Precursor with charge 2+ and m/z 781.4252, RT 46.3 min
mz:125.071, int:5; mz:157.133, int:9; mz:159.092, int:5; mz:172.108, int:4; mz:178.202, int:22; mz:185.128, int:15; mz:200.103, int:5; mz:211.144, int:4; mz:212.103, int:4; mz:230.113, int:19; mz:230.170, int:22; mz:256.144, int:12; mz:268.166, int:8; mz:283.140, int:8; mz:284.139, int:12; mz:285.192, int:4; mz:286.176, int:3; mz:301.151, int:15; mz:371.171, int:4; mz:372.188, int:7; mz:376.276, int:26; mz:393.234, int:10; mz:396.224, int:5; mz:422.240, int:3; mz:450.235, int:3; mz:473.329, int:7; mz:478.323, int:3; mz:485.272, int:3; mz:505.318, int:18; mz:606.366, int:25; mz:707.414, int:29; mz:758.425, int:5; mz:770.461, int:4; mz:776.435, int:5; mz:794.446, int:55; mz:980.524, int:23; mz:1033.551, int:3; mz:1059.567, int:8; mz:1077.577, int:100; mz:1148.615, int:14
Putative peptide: LATQAPWSTTEK[+229.1629] (prob. 99%)
PTMs: a TMT 6/10/11-plex tag on K12 | Formula: C67[13C]4H113N16[15N]O22 | Theoretical neutral mass: 1560.8351 Da | Precursor error: +0.5 ppm | Explained intensity: 86% | Bonds covered: 10 of 11 | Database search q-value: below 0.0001 | Order not fixed by the main ion series: L1-A2
Peak assignments:
| m/z | ion |
|---|---|
| 1077.577 | y7 |
| 794.446 | y5 |
| 707.414 | y4 |
| 376.276 | y1 |
| 606.366 | y3 |
| 980.524 | y6 |
| 230.170 | cleaved tag |
| 230.113 | internal TQ |
| 505.318 | y2 |
| 185.128 | b2 |
| 301.151 | internal ATQ |
| 1148.615 | y8 |
| 284.139 | internal PW |
| 256.144 | internal PW-CO |
| 157.133 | a2 |
| 283.140 | internal ATQ-H2O |
| 1059.567 | y7-H2O |
| 268.166 | b3-H2O |
| 372.188 | internal ATQA |
| 200.103 | internal QA |
| 159.092 | imm W |
| 396.224 | b4-H2O |
| 776.435 | y5-H2O |
| 371.171 | internal PWS |
| 172.108 | internal QA-CO |
| 212.103 | internal TQ-H2O |
| 485.272 | b5 |
| 286.176 | b3 |

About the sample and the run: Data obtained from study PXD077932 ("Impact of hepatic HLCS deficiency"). Organism of origin: Mus musculus. Enzyme: trypsin. The mass spectrometer used was Orbitrap Fusion Lumos, with HCD as the fragmentation method.